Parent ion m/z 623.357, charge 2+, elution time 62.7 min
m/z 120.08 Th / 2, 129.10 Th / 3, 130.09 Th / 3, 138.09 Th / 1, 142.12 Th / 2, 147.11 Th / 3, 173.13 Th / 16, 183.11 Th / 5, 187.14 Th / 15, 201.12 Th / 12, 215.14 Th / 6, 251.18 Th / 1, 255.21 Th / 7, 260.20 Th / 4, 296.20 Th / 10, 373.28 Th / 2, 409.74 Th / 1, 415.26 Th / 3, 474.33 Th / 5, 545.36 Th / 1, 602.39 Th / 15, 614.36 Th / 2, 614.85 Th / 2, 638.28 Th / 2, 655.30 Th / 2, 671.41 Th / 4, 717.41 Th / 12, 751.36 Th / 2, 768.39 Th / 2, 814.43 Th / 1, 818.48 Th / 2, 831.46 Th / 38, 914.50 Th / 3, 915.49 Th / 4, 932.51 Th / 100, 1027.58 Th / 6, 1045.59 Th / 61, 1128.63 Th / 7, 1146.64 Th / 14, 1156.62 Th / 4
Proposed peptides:
1. VTITNDGATILK (99%)
Calculated monoisotopic mass: 1244.6976 Da
Matched intensity: 91%
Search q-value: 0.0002
Observed mass: 1244.699 Da
Stretches of unproven order: none
Labelled peaks: y1-H2O (129.10), y1-NH3 (130.09), y1 (147.11), a2 (173.13), b2-H2O (183.11), int TI-CO (187.14), b2 (201.12), int TI (215.14), y2 (260.20), b3-H2O (296.20), y3 (373.28), b4 (415.26), y4 (474.33), y5 (545.36), y6 (602.39), precursor-NH3(2+) (614.85), y7 (717.41), y8-NH3 (814.43), y8 (831.46), y9-H2O (914.50), y9-NH3 (915.49), y9 (932.51), y10-H2O (1027.58), y10 (1045.59), y11-H2O (1128.63), y11 (1146.64)

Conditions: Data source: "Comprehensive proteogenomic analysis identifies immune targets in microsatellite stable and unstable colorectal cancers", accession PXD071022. The origin of the sample is Homo sapiens. Conditions of this sample: material: primary tumor tissue (colon); clinical group: gastrointestinal stromal tumor; extract: HLA class I peptides (W6/32 immunoprecipitation). Proteolytic digestion was not part of the sample preparation. The instrument in this experiment was Orbitrap Ascend.